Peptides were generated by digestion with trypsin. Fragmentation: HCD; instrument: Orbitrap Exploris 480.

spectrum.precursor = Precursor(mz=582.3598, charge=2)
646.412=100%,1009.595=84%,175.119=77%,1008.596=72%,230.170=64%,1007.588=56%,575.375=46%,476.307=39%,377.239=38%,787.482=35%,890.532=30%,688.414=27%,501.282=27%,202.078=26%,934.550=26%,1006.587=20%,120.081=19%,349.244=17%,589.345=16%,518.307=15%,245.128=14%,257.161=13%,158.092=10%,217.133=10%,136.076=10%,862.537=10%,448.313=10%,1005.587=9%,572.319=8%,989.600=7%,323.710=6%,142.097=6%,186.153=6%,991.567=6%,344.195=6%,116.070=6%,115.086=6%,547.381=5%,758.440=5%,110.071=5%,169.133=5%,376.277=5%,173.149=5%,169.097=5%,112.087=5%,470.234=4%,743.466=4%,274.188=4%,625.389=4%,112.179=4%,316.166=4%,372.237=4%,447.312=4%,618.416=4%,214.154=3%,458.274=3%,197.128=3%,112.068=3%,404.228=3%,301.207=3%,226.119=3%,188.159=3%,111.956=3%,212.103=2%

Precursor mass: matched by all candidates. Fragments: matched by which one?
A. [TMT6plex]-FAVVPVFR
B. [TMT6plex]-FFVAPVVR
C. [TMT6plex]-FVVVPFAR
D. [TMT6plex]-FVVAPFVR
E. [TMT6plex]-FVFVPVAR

D, peptide [TMT6plex]-FVVAPFVR.

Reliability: very strong
Ions assigned:
b4: 646.412
y1: 175.119
intact tag: 230.170
b3: 575.375
b2: 476.307
b1: 377.239
y7: 787.482
b6: 890.532
y6: 688.414
y4-NH3: 501.282
imm(F): 120.081
a1: 349.244
y5: 589.345
y4: 518.307
internal PF: 245.128
y2-NH3: 257.161
y1-NH3: 158.092
internal PF-CO: 217.133
a6: 862.537
a2: 448.313
y5-NH3: 572.319
b7: 989.600
internal PFV: 344.195
a3: 547.381
internal AP: 169.097
imm(R-NH3): 112.087
b5: 743.466
y2: 274.188
internal APF: 316.166
a4: 618.416
y3-NH3: 404.228